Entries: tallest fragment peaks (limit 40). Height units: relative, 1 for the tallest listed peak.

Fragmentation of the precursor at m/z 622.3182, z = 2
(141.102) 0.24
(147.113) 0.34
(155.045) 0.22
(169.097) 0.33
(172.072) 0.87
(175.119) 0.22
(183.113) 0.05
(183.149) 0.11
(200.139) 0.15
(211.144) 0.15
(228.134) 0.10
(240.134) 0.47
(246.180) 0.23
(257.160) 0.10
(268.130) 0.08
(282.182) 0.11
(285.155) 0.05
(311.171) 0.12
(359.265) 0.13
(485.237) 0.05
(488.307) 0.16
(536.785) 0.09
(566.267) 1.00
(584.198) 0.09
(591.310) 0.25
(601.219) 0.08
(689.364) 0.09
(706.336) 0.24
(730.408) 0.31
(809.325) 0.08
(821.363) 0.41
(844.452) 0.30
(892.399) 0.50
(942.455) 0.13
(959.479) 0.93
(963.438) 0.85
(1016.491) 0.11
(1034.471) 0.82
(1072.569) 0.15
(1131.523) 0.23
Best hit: GNLDNNQELVK, 0.99
Precursor error: +1.1 ppm
Backbone bonds with an ion: 8 of 10
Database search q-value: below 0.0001
Taxon: Bdellovibrio bacteriovorus
Precursor neutral mass: 1242.622 Da
Ion assignments:
(141.102) 0.24 ?
(147.113) 0.34 y1
(155.045) 0.22 b2-NH3
(169.097) 0.33 ?
(172.072) 0.87 b2
(175.119) 0.22 ?
(183.113) 0.05 ?
(183.149) 0.11 ?
(200.139) 0.15 ?
(211.144) 0.15 ?
(228.134) 0.10 ?
(240.134) 0.47 ?
(246.180) 0.23 y2
(257.160) 0.10 a3
(268.130) 0.08 b3-NH3
(282.182) 0.11 ?
(285.155) 0.05 b3
(311.171) 0.12 ?
(359.265) 0.13 y3
(485.237) 0.05 internal-NQEL
(488.307) 0.16 y4
(536.785) 0.09 y9(2+)
(566.267) 1.00 ?
(584.198) 0.09 ?
(591.310) 0.25 ?
(601.219) 0.08 ?
(689.364) 0.09 ?
(706.336) 0.24 ?
(730.408) 0.31 y6
(809.325) 0.08 ?
(821.363) 0.41 ?
(844.452) 0.30 y7
(892.399) 0.50 ?
(942.455) 0.13 y8-NH3
(959.479) 0.93 y8
(963.438) 0.85 ?
(1016.491) 0.11 ?
(1034.471) 0.82 ?
(1072.569) 0.15 y9
(1131.523) 0.23 ?
Probably co-isolated: IPAAADDTVTDR/2 at m/z 622.81, with 175.119 is y1, 211.144 is b2, 282.182 is b3, 591.310 is y5, 706.336 is y6, 821.363 is y7, 892.399 is y8, 963.438 is y9, 1034.471 is y10, 1131.523 is y11

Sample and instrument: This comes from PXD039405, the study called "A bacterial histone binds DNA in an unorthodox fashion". Conditions of this sample: organism: Bdellovibrio bacteriovorus; material: cells; extract: whole cell extract; method: Q Exactive, HCD, 120 min gradient. The peptides come from proteins digested with trypsin. Peptides were fragmented with HCD.